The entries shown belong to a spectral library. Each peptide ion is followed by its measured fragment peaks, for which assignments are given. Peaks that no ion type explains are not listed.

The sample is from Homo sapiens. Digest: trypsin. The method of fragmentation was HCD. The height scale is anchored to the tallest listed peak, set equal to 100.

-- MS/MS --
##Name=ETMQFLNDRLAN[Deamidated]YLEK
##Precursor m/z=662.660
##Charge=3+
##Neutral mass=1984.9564
     peak_mz    Rel. Int.          ion
--------------------------------------
     120.081           52   immonium F
     129.102           17       y1-H2O
     136.076           37   immonium Y
     147.113           19           y1
     213.087           22       b2-H2O
     344.125           10       b3-H2O
     361.151            6      int TMQ
     472.184            8       b4-H2O
     504.272           19         y8++
     561.786            9         y9++
     618.807           59        y10++
     675.347           63        y11++
     675.852           69 y11++ isotope
     748.884          100        y12++
     804.402           46    y13-NH3++
     812.910           47        y13++
     813.416           54 y13++ isotope
     851.444            6           y7
     878.436           51        y14++
Match probability: 0.99

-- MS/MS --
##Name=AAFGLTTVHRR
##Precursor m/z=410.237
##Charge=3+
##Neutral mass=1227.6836
     peak_mz    Rel. Int.          ion
--------------------------------------
     110.072            2   immonium H
     112.088            2 immonium R-NH3
     115.087           37           a2
     120.082           82   immonium F
     143.082           20           b2
     143.118            6    int GL-CO
     157.109            2       y1-H2O
     158.093            2       y1-NH3
     171.114            4       int GL
     175.120           37           y1
     177.103            4    int FG-CO
     205.098            9       int FG
     215.140            2       int LT
     272.162            2      int GLT
     276.135            2      int AFG
     294.169            4       int HR
     314.194            2       y2-NH3
     334.702            6         y5++
     376.713            6     y6-NH3++
     385.227           20         y6++
     419.232            2     int FGLT
     432.764            2     y7-H2O++
     433.258            2     y7-NH3++
     441.770           18         y7++
     451.255            9       y3-NH3
     461.273            4     y8-H2O++
     461.769           12     y8-NH3++
     468.280            5           y3
     470.280          100         y8++
     534.808            8     y9-H2O++
     543.815          100         y9++
     550.324            7       y4-NH3
     579.334           18        y10++
     651.373           11       y5-NH3
     752.419            8       y6-NH3
     769.443            2           y6
Match probability: 0.99